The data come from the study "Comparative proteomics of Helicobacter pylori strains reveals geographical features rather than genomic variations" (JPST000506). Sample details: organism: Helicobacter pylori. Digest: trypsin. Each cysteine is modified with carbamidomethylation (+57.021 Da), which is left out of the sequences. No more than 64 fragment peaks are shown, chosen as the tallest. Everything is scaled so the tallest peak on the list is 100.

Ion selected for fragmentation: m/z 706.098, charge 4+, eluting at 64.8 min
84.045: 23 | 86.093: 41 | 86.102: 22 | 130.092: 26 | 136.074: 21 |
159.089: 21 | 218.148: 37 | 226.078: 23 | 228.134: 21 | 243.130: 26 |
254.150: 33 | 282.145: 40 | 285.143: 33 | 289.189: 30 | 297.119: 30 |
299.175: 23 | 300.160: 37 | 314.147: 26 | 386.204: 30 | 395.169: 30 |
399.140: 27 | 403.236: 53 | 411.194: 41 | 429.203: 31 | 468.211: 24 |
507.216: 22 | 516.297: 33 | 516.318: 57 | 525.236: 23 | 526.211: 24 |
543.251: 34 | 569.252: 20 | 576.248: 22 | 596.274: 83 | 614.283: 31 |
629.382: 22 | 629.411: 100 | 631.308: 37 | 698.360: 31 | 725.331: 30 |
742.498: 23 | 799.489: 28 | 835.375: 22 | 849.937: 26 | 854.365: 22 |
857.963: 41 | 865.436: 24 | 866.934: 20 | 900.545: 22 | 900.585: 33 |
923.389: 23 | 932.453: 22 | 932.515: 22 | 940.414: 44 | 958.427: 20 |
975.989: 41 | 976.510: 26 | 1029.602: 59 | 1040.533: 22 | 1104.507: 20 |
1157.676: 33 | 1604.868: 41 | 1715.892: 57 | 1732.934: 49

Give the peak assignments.
ion	m/z
y2 +AK	218.15
y3 +A	289.19
y4 +N	403.24
y5 +L	516.32
y6 +L	629.41
y7 +L	742.50
y8 +G	799.49
y9 +T	900.55
y10 +E	1029.60
y11 +Q	1157.68
y14 +YFH	1604.87
y15 +Q	1732.93
y17(2+) +SM	975.99
y18(2+) +E	1040.53
y22(4+)	631.31
b3 +EGL	300.16
b4 +E	429.20
b5 +N	543.25
b6 +A	614.28
b9 +QES	958.43
y4-NH3	386.20
y15-NH3	1715.89
y15-H2O(2+)	857.96
b3-H2O	282.15
b4-H2O	411.19
b5-H2O	525.24
b5-NH3	526.21
b6-H2O	596.27
b8-NH3	854.37
b9-H2O	940.41
LN internal	228.13
LNA internal	299.18
NAQ internal	314.15
HQE internal	395.17
imm. E-H2O	84.05
imm. Y	136.07

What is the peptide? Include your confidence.
EGLENAQESMQYFHQETGLLLNAAK
Assignment confidence: 99%